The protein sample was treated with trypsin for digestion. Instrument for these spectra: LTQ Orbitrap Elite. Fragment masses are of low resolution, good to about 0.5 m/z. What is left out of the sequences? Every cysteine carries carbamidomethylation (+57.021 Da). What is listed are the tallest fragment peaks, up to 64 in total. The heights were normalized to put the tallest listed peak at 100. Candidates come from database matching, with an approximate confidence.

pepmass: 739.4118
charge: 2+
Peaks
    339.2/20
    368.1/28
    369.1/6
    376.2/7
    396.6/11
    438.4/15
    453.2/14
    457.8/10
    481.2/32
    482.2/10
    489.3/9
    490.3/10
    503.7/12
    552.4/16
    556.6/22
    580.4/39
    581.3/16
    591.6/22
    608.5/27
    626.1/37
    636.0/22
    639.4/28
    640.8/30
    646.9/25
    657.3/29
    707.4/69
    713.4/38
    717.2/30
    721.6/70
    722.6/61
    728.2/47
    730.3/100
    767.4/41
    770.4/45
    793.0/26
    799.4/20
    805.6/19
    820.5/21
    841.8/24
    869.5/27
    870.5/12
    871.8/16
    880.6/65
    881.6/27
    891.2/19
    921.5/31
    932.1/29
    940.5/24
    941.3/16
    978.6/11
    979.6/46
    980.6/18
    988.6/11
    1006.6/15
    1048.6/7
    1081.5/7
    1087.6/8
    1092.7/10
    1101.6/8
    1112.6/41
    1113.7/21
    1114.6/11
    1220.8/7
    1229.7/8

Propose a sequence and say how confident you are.
EQQIVIQSSGGLSK[+4.0251] (0.99)

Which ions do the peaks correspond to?
552.4 → y6
639.4 → y7
767.4 → y8
880.6 → y9
979.6 → y10
490.3 → y10^2+
1092.7 → y11
1220.8 → y12
368.1 → b3-H2O
481.2 → b4-H2O
580.4 → b5-H2O
730.3 → prec-H2O^2+
881.6 → y9 isotope
980.6 → y10 isotope

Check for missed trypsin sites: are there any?
Count: 0.

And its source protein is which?
Stress-70 protein, mitochondrial (HSPA9, P38646), residues 542 to 555.

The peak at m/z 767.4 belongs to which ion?
The ion y8 gives the peak at m/z 767.4; it corresponds to the last 8 residues (QSSGGLSK), charge 1+.

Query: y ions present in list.
y6, y7, y8, y9, y10, y11 and y12.